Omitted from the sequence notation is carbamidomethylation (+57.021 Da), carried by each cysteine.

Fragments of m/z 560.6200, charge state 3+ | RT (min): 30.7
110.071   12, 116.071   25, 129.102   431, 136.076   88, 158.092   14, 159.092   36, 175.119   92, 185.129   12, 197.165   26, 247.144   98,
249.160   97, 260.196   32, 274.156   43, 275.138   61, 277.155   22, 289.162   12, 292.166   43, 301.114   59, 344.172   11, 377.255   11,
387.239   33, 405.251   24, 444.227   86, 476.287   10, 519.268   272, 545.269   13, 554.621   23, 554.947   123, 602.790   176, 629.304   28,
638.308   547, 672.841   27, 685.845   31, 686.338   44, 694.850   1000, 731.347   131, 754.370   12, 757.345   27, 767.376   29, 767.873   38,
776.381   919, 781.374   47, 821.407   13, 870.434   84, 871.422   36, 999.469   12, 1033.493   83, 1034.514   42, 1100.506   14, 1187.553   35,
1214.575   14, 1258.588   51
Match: KYIASTQ(deam)RPDGTWR (confidence 99%)
Modified residues: deamidation on Q7; Formula: C74H114N22O23; Calculated monoisotopic mass: 1678.8427 Da; Mass error: -2.7 ppm; Share of listed intensity explained: 79%; Bonds covered: 8 of 13; Protein match: Partner of Y14 and mago (PYM1, Q9BRP8); Protein positions: 14-27; Organism: Homo sapiens; Neutral mass: 1678.838 Da; Residues whose order the peaks leave open: S5-Q7, P9-D10, G11-W13
Peak labels:
110.071   12 n/a, 116.071   25 n/a, 129.102   431 n/a, 136.076   88 imm(Y), 158.092   14 y1-NH3, 159.092   36 imm(W), 175.119   92 y1, 185.129   12 internal-IA, 197.165   26 n/a, 247.144   98 n/a,
249.160   97 internal-YI-CO, 260.196   32 n/a, 274.156   43 b2-H2O, 275.138   61 b2-NH3, 277.155   22 internal-YI, 289.162   12 n/a, 292.166   43 b2, 301.114   59 n/a, 344.172   11 y2-NH3, 377.255   11 a3,
387.239   33 b3-H2O, 405.251   24 b3, 444.227   86 y7(2+), 476.287   10 b4, 519.268   272 y4, 545.269   13 n/a, 554.621   23 precursor-H2O(3+), 554.947   123 precursor-NH3(3+), 602.790   176 y10(2+), 629.304   28 y11-H2O(2+),
638.308   547 y11(2+), 672.841   27 n/a, 685.845   31 y12-H2O(2+), 686.338   44 y12-NH3(2+), 694.850   1000 y12(2+), 731.347   131 y6, 754.370   12 n/a, 757.345   27 n/a, 767.376   29 y13-H2O(2+), 767.873   38 y13-NH3(2+),
776.381   919 y13(2+), 781.374   47 n/a, 821.407   13 n/a, 870.434   84 n/a, 871.422   36 n/a, 999.469   12 y8-NH3, 1033.493   83 n/a, 1034.514   42 n/a, 1100.506   14 y9-NH3, 1187.553   35 y10-NH3,
1214.575   14 n/a, 1258.588   51 y11-NH3

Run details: The biological source of the sample is Homo sapiens. MS/MS fragmentation: HCD.